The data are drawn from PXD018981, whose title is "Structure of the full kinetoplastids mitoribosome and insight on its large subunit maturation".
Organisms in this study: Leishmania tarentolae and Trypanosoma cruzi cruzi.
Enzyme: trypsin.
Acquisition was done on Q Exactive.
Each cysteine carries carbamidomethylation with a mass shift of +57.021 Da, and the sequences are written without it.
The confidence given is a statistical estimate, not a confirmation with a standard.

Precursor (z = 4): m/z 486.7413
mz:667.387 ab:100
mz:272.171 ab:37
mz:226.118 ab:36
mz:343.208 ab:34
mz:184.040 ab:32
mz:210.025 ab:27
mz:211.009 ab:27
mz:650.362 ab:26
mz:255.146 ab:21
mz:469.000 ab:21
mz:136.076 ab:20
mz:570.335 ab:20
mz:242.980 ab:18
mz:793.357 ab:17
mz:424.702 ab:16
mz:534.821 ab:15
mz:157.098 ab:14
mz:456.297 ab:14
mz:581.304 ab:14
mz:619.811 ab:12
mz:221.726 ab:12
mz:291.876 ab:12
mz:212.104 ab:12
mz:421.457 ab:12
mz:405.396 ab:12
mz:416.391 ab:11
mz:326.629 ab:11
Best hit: SPYKEMGMQPQPNLAPR [0.90]
Mods: none; Formula: C84H134N24O25S2; Theoretical neutral mass: 1942.9393 Da; Intensity explained: 58%; Backbone bonds with an ion: 6 of 16; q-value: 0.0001; Precursor neutral mass: 1942.936 Da
Fragment ions: immonium Y (136.08) | a2 (157.10) | internal PN (212.10) | internal QP (226.12) | y2-NH3 (255.15) | y2 (272.17) | y3 (343.21) | y4 (456.30) | y5 (570.34) | y6-NH3 (650.36) | y6 (667.39) | b7 (793.36)